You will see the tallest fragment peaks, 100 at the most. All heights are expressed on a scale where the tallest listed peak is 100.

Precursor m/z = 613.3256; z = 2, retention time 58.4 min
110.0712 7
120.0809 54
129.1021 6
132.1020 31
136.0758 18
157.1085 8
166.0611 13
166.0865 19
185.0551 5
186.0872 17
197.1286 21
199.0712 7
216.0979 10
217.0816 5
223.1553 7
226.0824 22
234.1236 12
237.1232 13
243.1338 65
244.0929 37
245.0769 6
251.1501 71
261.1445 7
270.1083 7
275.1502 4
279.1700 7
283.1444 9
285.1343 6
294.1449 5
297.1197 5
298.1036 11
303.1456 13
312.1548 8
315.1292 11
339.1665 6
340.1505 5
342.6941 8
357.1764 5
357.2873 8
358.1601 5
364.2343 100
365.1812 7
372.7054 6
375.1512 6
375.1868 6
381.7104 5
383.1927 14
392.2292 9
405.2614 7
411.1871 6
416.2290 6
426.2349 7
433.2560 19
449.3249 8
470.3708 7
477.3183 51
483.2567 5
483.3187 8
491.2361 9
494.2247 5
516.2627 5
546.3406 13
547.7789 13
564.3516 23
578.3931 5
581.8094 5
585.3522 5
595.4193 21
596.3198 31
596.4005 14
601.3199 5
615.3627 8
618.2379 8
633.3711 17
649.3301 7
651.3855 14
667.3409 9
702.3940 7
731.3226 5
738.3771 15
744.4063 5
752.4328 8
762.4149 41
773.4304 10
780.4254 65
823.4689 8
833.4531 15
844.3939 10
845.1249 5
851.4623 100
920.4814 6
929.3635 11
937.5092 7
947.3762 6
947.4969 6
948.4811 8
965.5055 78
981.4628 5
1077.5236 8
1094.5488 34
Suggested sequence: IHLISSEANEI
Estimated probability: 99%
Alternative assignments: none close
PTMs: none
Mass error: +1.3 ppm
Backbone bonds with an ion: 9 of 10
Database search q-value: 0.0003
Source protein: Protein Dr1 (DR1, Q01658)
Residues: 47-57
Taxon: Homo sapiens
Observed mass: 1224.637 Da
Fragment matches:
mz,ion
110.0712,imm. H
132.1020,y1
186.0872,internal AN
199.0712,internal SE-H2O
216.0979,internal NE-CO
217.0816,internal SE
223.1553,a2
226.0824,internal NE-H2O
243.1338,y2-H2O
244.0929,internal NE
251.1501,b2
261.1445,y2
297.1197,internal EAN-H2O
315.1292,internal EAN
357.1764,y3-H2O
358.1601,y3-NH3
364.2343,b3
375.1512,internal SSEA
375.1868,y3
381.7104,b7-H2O++
426.2349,b8++
449.3249,a4
477.3183,b4
483.2567,b9++
546.3406,b5-H2O
547.7789,b10++
564.3516,b5
633.3711,b6-H2O
651.3855,b6
731.3226,y7-H2O
752.4328,a7
762.4149,b7-H2O
780.4254,b7
823.4689,a8
833.4531,b8-H2O
851.4623,b8
937.5092,a9
947.4969,b9-H2O
948.4811,b9-NH3
965.5055,b9
1077.5236,b10-NH3
1094.5488,b10

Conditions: Taxonomy: Homo sapiens. The sample: extract: HLA-I bound peptides (immunoprecipitation). Peptides analyzed as is, no protease digest. Peptides were fragmented with HCD and the spectra were recorded on Orbitrap Fusion Lumos.